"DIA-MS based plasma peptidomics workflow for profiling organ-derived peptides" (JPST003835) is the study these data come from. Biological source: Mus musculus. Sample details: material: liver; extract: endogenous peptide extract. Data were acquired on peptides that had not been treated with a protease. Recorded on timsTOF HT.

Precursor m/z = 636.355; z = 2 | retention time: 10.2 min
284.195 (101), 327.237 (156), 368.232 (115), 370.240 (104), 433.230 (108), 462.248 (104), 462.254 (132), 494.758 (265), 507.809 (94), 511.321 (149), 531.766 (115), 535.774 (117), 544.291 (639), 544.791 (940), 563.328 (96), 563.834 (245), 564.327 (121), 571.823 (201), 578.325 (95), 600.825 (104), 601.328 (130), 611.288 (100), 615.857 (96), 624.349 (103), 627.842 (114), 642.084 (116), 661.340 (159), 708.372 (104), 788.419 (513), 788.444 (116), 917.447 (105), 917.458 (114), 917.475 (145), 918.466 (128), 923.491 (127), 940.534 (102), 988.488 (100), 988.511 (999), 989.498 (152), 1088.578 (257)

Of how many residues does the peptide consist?
It has 11 residues.

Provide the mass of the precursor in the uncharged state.
Neutral mass = 2 × (m/z − 1.00728) = 1270.695 Da.

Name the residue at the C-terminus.
Glutamate, E.

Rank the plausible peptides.
  AIVAEKRDLQE (prob. 99%)

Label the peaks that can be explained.
| m/z | ion |
|---|---|
| 788.419 | y6 |
| 917.475 | y7 |
| 988.511 | y8 |
| 494.758 | y8^2 |
| 544.291 | y9^2 |
| 600.825 | y10^2 |
| 284.195 | b3 |
| 535.774 | y9-NH3^2 |
| 627.842 | prec-NH3^2 |
| 601.328 | y10^2 13C |